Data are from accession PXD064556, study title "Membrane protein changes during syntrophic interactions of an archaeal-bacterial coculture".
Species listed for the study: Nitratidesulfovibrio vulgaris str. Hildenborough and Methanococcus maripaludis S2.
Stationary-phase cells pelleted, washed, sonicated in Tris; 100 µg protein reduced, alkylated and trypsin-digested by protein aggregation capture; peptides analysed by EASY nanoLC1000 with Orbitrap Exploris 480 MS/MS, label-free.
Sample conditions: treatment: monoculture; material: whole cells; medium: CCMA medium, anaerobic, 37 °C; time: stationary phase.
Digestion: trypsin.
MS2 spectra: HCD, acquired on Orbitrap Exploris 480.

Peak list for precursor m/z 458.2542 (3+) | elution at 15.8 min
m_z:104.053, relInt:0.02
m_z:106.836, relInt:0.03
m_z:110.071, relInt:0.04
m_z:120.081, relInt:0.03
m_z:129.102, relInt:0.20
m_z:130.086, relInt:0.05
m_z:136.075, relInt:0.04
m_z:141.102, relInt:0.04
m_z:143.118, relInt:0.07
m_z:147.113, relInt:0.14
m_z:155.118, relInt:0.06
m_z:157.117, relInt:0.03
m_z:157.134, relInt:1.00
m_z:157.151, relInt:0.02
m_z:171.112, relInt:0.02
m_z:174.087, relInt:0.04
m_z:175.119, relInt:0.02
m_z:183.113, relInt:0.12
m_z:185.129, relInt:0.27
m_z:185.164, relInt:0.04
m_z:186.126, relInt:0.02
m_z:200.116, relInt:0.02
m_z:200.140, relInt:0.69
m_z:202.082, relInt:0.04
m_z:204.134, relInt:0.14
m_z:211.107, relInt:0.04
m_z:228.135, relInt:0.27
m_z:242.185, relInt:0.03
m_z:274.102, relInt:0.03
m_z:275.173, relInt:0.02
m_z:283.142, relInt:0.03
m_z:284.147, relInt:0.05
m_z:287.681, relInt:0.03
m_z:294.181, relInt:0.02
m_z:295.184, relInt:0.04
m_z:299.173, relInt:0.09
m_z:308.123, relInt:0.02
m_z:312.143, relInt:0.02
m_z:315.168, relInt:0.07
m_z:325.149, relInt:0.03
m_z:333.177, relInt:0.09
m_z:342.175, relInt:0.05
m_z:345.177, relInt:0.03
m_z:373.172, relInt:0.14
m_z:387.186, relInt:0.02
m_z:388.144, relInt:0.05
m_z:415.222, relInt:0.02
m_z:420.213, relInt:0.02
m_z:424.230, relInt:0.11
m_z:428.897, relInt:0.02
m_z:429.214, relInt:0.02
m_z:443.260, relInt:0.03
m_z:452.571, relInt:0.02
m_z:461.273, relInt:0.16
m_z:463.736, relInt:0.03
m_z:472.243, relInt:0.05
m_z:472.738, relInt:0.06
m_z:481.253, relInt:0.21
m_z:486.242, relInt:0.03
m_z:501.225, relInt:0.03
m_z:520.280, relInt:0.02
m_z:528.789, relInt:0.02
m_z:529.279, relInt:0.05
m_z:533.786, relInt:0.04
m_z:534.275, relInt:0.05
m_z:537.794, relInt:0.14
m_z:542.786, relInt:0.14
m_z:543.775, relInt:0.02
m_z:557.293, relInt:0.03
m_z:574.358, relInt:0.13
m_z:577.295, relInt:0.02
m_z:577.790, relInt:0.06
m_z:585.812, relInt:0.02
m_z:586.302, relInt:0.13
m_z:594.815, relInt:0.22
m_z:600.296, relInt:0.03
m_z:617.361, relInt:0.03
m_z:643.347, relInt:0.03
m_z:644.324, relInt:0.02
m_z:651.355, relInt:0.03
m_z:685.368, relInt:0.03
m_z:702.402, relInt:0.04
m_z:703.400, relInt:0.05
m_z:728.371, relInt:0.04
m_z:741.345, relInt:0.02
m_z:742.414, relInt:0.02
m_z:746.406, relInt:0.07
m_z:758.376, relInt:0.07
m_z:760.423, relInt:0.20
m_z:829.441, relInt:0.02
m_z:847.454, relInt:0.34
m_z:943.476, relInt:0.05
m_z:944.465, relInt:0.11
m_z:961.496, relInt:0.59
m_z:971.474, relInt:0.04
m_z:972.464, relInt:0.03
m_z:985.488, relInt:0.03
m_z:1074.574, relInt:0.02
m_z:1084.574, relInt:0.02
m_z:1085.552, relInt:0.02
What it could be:
1. ALNINSGEIKEGK (high, 99%)
Molecular formula: C58H101N17O21 | Calculated monoisotopic mass: 1371.7358 Da | Precursor error: +3.6 ppm | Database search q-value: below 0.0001 | Source protein: 5'-deoxyadenosine deaminase (dadD, Q6LX61) | Position in protein: 341-353 | Observed mass: 1371.741 Da
Explained peaks:
- 147.113: y1
- 204.134: y2
- 333.177: y3
- 461.273: y4
- 574.358: y5
- 287.681: y5^2
- 703.400: y6
- 760.423: y7
- 847.454: y8
- 424.230: y8^2
- 961.496: y9
- 481.253: y9^2
- 1074.574: y10
- 537.794: y10^2
- 594.815: y11^2
- 651.355: y12^2
- 185.129: b2
- 299.173: b3
- 129.102: y1-18
- 130.086: y1-17
- 186.126: y2-18
- 315.168: y3-18
- 443.260: y4-18
- 742.414: y7-18
- 829.441: y8-18
- 415.222: y8-18^2
- 943.476: y9-18
- 944.465: y9-17
- 472.243: y9-18^2
- 472.738: y9-17^2
- 528.789: y10-18^2
- 529.279: y10-17^2
- 585.812: y11-18^2
- 586.302: y11-17^2
- 157.134: a2
- 174.087: NS-28 internal
- 200.140: LN-28 internal
- 202.082: NS internal
- 228.135: LN internal
- 242.185: IK internal
- 274.102: SGE internal
- 342.175: NIN internal
- 387.186: SGEI internal
- 388.144: NSGE internal